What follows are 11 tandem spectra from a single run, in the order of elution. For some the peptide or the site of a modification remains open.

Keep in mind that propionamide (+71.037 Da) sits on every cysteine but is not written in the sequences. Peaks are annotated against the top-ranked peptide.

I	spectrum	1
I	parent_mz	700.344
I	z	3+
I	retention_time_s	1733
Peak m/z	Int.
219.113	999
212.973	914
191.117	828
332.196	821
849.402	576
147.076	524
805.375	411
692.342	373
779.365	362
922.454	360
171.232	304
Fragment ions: no ion series assigned
Peptide matches: none found
Observed mass: 2098.010 Da

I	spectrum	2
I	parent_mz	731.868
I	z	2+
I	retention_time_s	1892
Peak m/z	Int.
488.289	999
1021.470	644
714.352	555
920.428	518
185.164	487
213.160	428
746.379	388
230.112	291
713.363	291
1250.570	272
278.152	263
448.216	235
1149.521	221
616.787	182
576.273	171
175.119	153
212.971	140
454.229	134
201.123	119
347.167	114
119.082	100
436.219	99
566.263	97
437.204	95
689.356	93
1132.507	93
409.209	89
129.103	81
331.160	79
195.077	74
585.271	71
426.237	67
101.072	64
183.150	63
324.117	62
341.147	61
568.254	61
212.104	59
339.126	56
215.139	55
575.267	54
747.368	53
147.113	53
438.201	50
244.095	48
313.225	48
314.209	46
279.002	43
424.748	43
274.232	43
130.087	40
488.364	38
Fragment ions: 101.072: Imm-Q, 175.119: y1, 185.164: a2, 212.104: int. TQ-H2O, 213.160: b2, 215.139: int. LT, 230.112: int. TQ, 314.209: b3, 331.160: int. TQT, 347.167: y3, 448.216: y4, 566.263: y10-H2O++, 575.267: y10++, 576.273: y5, 616.787: y11-H2O++, 689.356: y6, 746.379: y7, 920.428: y8, 1021.470: y9, 1132.507: y10-NH3, 1149.521: y10, 1250.570: y11
Peptide matches:
* VLTQTCGLQTGDR (99%)
Molecular formula: C59H103N19O22S | Bonds covered: 10 of 12 | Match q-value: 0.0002 | Observed mass: 1461.721 Da

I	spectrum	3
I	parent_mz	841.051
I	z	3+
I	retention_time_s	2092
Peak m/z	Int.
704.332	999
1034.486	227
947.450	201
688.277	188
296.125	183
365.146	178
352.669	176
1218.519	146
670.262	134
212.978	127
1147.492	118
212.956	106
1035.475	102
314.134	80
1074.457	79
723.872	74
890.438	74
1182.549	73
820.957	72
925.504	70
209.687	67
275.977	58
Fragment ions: 296.125: int. PSE-H2O, 314.134: int. PSE, 352.669: y8++, 670.262: b7-H2O, 688.277: b7, 704.332: y8, 890.438: y10, 947.450: y11, 1034.486: y12, 1074.457: b11
Peptide matches:
* SPSEESAPTTSPESVSGSVPSSGSGGR selected as M+1 (60%)
* something else (40%)
Observed mass: 2520.131 Da (M+1 peak)

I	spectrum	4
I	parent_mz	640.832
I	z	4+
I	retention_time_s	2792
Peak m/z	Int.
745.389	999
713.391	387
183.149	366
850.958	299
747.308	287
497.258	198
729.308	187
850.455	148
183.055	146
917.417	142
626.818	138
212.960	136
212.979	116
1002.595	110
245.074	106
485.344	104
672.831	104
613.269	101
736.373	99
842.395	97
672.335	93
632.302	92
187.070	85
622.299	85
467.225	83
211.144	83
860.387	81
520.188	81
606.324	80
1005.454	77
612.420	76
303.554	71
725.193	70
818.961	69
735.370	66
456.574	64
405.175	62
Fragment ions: 183.149: int. LP-CO, 211.144: int. LP, 245.074: int. ED, 485.344: y4, 497.258: y12+++, 713.391: y12-CH4SO++, 729.308: b7-H2O, 736.373: y12-H2O++, 745.389: y12++, 747.308: b7, 842.395: b8-H2O, 850.455: y14++, 850.958: y14++ isotope, 860.387: b8, 1002.595: y8
Peptide matches:
* QVTSSEDLPIPM[+15.9949]ENPYKEPLKK selected as M+1 (60%)
* something else (40%)
Observed mass: 2559.299 Da (M+1 peak)

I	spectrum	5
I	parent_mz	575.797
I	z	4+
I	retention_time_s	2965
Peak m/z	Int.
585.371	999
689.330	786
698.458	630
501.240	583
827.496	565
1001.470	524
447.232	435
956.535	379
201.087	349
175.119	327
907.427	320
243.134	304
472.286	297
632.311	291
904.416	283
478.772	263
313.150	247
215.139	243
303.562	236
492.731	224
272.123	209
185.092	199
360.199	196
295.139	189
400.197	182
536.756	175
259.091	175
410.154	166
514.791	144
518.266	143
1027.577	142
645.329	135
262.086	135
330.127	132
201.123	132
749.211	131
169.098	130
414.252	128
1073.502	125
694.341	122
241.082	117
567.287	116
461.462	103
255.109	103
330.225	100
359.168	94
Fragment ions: 169.098: int. AP, 175.119: y1, 185.092: int. PS, 201.087: int. EA, 215.139: int. LT, 241.082: int. EE-H2O, 243.134: int. IE, 259.091: int. EE, 272.123: int. AEA, 295.139: int. PSQ-H2O, 313.150: int. PSQ, 330.127: int. EEA, 360.199: y3, 400.197: y9-H2O++, 414.252: b7++, 447.232: y4, 472.286: b4, 478.772: b8++, 492.731: y11-NH3++, 501.240: y11++, 518.266: y5, 536.756: y12++, 585.371: b5, 632.311: y7, 689.330: y8, 698.458: b6, 827.496: b7, 904.416: y10, 956.535: b8, 1001.470: y11, 1027.577: b9
Peptide matches:
* RLTTIIEEAEAAPSQGGGASGQR selected as M+1 (99%)
Molecular formula: C94H159N31O36 | Bonds covered: 15 of 22 | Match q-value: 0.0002 | Observed mass: 2299.159 Da (M+1 peak)

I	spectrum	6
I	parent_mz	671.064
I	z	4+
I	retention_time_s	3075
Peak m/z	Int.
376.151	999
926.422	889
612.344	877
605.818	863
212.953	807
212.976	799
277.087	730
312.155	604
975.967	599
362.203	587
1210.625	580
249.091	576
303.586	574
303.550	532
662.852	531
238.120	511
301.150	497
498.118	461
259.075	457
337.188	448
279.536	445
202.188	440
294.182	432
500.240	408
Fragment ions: 249.091: a2, 259.075: b2-H2O, 277.087: b2, 312.155: b3-CH4SO, 362.203: y4, 376.151: b3, 605.818: y11++, 612.344: y6, 1210.625: y11
Peptide matches:
* M[+15.9949]EVGPTVVGDEHSDPELMQHLGASK selected as M+2 (60%)
* something else (40%)
Observed mass: 2680.227 Da (M+2 peak)

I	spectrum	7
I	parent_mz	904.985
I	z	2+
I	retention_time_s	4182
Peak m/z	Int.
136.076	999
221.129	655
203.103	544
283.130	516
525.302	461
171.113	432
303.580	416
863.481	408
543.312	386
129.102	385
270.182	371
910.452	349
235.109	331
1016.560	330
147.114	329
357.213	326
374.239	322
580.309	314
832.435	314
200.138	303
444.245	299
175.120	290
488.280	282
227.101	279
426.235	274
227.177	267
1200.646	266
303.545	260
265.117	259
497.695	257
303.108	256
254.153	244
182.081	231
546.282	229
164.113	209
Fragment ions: 136.076: Imm-Y, 171.113: b2, 182.081: y1, 203.103: int. TT, 227.177: int. IL, 265.117: y2-H2O, 270.182: b3, 283.130: y2, 357.213: b4, 426.235: b5-H2O, 444.245: b5, 525.302: b6-H2O, 543.312: b6, 863.481: y8
Peptide matches:
* AVVSSVATGSSPGVILTTY (90%)
Molecular formula: C80H133N19O28 | Bonds covered: 8 of 18 | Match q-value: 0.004 | Observed mass: 1807.955 Da

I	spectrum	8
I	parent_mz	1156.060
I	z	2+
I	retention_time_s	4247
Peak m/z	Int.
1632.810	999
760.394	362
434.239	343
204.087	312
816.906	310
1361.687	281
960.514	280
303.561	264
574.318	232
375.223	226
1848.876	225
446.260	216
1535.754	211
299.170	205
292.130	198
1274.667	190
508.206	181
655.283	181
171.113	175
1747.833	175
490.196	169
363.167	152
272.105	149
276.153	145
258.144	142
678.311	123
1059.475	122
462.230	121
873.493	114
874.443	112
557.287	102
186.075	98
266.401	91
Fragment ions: 171.113: b2, 258.144: y2-H2O, 272.105: int. PC, 276.153: y2, 292.130: int. AGY, 299.170: b4, 375.223: y3, 434.239: a5, 446.260: y4, 462.230: b5, 557.287: y5-NH3, 574.318: y5, 678.311: b7, 760.394: y6, 816.906: y15++, 873.493: y7, 960.514: y8, 1274.667: y12, 1361.687: y13, 1535.754: y14, 1632.810: y15, 1747.833: y16, 1848.876: y17
Peptide matches:
* AVAGYTDPCSGGSLSLWQAVEK selected as M+1 (99%)
Molecular formula: C101H156N26O34S | Bonds covered: 15 of 21 | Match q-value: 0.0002 | Observed mass: 2310.105 Da (M+1 peak)

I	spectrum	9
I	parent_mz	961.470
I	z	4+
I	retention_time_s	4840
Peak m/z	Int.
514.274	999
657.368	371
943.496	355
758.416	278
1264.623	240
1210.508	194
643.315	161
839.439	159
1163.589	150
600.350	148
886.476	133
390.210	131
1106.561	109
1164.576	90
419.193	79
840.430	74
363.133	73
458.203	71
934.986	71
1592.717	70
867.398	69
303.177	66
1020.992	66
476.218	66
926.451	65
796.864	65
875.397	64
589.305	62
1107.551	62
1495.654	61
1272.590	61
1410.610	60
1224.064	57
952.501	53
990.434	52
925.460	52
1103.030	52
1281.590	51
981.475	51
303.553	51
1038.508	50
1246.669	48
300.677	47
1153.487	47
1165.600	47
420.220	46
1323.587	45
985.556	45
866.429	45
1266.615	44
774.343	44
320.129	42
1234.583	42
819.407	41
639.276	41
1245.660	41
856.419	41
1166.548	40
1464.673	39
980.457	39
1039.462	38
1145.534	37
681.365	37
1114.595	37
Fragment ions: 300.677: y5++, 303.177: y2, 363.133: int. SAM[+15.9949]G, 390.210: y3, 419.193: b4, 458.203: b5-H2O, 476.218: b5, 589.305: b6, 600.350: y5, 657.368: y6, 758.416: y7, 886.476: y8, 943.496: y9, 1020.992: b19++, 1106.561: y10, 1163.589: y11, 1166.548: b11, 1224.064: b22-H2O++, 1264.623: y12, 1410.610: b13
Peptide matches:
* LSAM[+15.9949]GLGYEDIDEIAPHIVYCSITGYGQTGPLSQR selected as M+1 (99%)
Molecular formula: C168H261N43O56S2 | Bonds covered: 16 of 34 | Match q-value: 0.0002 | Observed mass: 3841.851 Da (M+1 peak)

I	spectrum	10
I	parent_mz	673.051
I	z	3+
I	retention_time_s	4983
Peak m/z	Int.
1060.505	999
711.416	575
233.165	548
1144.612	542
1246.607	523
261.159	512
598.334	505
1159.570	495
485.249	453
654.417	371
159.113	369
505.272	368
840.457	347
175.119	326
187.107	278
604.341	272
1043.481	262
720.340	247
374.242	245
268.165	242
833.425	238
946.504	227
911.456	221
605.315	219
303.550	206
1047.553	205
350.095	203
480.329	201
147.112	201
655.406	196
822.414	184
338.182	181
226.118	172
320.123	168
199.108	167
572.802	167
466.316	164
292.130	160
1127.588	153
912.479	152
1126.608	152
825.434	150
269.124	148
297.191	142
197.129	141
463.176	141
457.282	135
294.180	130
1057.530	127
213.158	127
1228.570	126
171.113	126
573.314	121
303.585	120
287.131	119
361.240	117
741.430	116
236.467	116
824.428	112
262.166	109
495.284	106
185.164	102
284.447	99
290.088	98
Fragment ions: 147.112: y1, 233.165: a2, 261.159: b2, 361.240: y3, 374.242: b3, 572.802: y10++, 605.315: y5, 720.340: y6, 741.430: b7-H2O, 833.425: y7, 946.504: y8, 1047.553: y9, 1126.608: y10-H2O, 1127.588: y10-NH3, 1144.612: y10
Peptide matches:
* FLLVGQTLPTLLDEDLTK selected as M+1 (99%)
Molecular formula: C93H154N20O29 | Bonds covered: 10 of 17 | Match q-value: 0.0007 | Observed mass: 2016.131 Da (M+1 peak)

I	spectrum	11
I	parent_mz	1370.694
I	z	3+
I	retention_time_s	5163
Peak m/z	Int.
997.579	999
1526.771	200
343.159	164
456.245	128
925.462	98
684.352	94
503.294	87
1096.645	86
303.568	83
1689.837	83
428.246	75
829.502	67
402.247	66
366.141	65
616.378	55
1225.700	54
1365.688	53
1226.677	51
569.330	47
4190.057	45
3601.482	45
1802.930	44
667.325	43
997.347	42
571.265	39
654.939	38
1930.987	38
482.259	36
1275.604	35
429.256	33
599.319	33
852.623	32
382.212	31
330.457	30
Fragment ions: 343.159: b3, 402.247: y4, 456.245: b4, 503.294: y5, 569.330: b5, 599.319: int. PGSPFL, 616.378: y6, 667.325: b6-NH3, 684.352: b6, 925.462: b9, 997.579: y11, 1096.645: y12, 1225.700: y13, 1526.771: y16, 1689.837: y17, 1802.930: y18, 1930.987: y19
Peptide matches:
* IDNLIDPGSPFLELSQFAGYQLYGDEEVPAGGVITGIGR selected as M+2 (90%)
Molecular formula: C186H283N45O60 | Bonds covered: 15 of 38 | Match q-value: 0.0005 | Observed mass: 4109.060 Da (M+2 peak)

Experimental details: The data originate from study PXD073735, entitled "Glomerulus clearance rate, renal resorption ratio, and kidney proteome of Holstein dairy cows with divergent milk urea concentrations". Origin (species): Bos taurus. Sample conditions: strain: German Holstein; material: kidney cortex and medulla; medium: total mixed ration, 15% crude protein. Digestion enzyme: trypsin. MS used: Q Exactive HF.